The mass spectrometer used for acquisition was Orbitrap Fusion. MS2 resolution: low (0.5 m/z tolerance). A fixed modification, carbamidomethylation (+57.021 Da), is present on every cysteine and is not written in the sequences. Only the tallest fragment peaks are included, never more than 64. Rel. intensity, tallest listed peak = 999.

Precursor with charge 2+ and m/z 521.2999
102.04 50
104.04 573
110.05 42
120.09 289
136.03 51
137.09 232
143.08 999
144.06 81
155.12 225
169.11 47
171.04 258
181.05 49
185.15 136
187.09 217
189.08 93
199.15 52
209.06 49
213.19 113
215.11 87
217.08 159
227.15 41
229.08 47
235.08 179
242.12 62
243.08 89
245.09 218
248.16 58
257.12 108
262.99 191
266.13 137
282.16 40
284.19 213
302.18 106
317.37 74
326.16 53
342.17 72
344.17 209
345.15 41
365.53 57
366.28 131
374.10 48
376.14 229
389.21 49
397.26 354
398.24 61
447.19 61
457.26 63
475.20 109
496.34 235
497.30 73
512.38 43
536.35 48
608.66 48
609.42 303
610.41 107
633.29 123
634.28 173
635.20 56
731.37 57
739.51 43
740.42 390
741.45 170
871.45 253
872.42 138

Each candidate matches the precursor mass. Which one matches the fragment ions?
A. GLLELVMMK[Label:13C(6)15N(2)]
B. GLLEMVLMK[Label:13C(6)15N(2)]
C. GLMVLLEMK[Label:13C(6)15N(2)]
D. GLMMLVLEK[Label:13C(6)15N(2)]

D

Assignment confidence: very high, 99%
Peak annotations:
155.12	y1
397.26	y3
496.34	y4
609.42	y5
740.42	y6
871.45	y7
171.04	b2
302.18	b3
137.09	y1-H2O
266.13	y2-H2O
143.08	a2
284.19	y2 or b3-H2O
512.38	precursor-H2O 2+
104.04	imm(M)
398.24	y3 13C
497.30	y4 13C
610.41	y5 13C
741.45	y6 13C
872.42	y7 13C